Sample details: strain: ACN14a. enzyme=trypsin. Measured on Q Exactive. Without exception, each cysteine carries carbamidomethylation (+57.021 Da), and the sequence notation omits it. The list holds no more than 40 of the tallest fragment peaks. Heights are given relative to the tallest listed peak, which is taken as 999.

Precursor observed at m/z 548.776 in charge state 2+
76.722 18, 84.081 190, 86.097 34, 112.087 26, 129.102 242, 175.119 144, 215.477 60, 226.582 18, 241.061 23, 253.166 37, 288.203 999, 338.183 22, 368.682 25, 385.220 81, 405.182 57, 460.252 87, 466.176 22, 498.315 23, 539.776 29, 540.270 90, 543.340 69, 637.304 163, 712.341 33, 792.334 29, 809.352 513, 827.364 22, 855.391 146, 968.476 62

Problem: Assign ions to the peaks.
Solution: 175.119 -> y1 +R | 288.203 -> y2 +L | 460.252 -> y4 +GD | 712.341 -> y6 +HD | 827.364 -> y7 +D | 385.220 -> b3 +LRD | 637.304 -> b5 +HD | 809.352 -> b7 +GD | 405.182 -> b7²⁺ | 253.166 -> b2-NH3 | 792.334 -> b7-NH3 | 539.776 -> precursor-H2O²⁺ | 540.270 -> precursor-NH3²⁺ | 86.097 -> L/I immonium | 112.087 -> R-NH3 immonium

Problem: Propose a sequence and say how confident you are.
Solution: LRDHDGDLR (0.99)

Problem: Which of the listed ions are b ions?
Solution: b3, b5 and b7.

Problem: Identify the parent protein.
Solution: TetR family transcriptional regulator (FRAAL3943, Q0RIS9), residues 105 to 113.

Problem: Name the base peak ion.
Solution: The ion y2 gives the peak at m/z 288.203; it corresponds to the last 2 residues (LR), charge 1+.

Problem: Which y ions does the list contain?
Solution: y1, y2, y4, y6 and y7.